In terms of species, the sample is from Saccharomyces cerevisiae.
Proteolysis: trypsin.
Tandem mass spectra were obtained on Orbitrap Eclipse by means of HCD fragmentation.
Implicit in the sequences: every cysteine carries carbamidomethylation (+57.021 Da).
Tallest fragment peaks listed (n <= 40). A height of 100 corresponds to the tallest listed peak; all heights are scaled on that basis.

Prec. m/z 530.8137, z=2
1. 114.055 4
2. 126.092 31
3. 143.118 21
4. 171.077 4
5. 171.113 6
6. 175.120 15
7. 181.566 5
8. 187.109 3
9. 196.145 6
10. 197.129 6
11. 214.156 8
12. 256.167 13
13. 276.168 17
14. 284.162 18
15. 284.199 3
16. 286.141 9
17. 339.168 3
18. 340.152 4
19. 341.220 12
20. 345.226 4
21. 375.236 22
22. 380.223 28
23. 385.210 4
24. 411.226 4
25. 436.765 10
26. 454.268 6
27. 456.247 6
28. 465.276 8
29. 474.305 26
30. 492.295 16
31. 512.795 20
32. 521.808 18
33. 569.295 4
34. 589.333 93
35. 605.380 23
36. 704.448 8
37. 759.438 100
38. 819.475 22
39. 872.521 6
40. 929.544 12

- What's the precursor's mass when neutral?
  1059.613 Da, where the mass equals 2 times (m/z − 1.00728).

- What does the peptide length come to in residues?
  A total of 8 residues.

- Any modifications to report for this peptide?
  Yes, it bears acetylation on K7.

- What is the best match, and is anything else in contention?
  QLDVLFK[+42.0106]R
Posterior probability: 99%
Other possibilities: none close

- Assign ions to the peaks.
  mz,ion
175.120,y1
345.226,y2
492.295,y3
605.380,y4
704.448,y5
819.475,y6
456.247,b4
339.168,b3-H2O
340.152,b3-NH3
214.156,a2
521.808,precursor-H2O++
126.092,imm K(ac)-NH3
143.118,imm K(ac)

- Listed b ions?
  b4.